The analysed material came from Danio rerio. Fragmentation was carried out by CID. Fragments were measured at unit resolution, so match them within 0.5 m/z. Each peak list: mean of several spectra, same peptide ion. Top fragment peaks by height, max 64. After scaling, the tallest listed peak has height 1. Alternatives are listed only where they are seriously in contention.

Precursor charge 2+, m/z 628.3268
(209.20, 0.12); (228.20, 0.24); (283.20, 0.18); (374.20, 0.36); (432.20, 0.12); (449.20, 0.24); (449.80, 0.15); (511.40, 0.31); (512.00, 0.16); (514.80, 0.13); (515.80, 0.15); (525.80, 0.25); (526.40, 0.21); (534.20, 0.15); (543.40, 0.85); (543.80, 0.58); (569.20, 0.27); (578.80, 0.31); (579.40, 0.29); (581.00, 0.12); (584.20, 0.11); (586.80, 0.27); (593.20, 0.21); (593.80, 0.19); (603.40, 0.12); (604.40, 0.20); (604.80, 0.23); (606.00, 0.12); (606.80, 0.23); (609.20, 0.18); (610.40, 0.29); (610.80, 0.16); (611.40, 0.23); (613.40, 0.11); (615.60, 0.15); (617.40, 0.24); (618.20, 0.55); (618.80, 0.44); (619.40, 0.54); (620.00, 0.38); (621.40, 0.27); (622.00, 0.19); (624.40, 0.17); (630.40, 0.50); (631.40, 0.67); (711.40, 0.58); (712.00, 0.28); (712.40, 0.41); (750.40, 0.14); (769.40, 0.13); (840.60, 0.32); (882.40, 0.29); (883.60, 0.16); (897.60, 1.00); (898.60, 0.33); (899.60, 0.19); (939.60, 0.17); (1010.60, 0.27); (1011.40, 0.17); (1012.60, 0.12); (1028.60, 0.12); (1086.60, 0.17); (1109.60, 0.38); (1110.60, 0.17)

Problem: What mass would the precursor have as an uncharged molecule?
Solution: Computed: 1254.639 Da. Method: (m/z − 1.00728) × 2.

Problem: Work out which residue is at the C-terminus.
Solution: Lysine (K)

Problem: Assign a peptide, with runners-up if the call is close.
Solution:
#1 VAGMGESLHGAVK [almost certain, 99%]

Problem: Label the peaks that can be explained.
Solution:
897.60 y9
543.40 y11(2+)
711.40 y7
1109.60 b12
374.20 y4
898.60 y9 iso1
840.60 y8
578.80 y12(2+)
511.40 y5
882.40 b9
1010.60 b11
228.20 b3
1011.40 b11 iso1
624.40 y6
939.60 b10
1110.60 b12 iso1
883.60 b9 iso1
514.80 y10(2+)
1028.60 y10

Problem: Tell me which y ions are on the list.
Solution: y4, y5, y6, y7, y8, y9, y10, y11 and y12.

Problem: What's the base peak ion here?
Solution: The identity of the m/z 897.60 peak is y9: the last 9 residues (GESLHGAVK), charge 1+.

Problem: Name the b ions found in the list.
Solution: b3, b9, b10, b11 and b12.

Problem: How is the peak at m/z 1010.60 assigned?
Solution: Identity of m/z 1010.60: b11 - the first 11 residues (VAGMGESLHGA), charge 1+.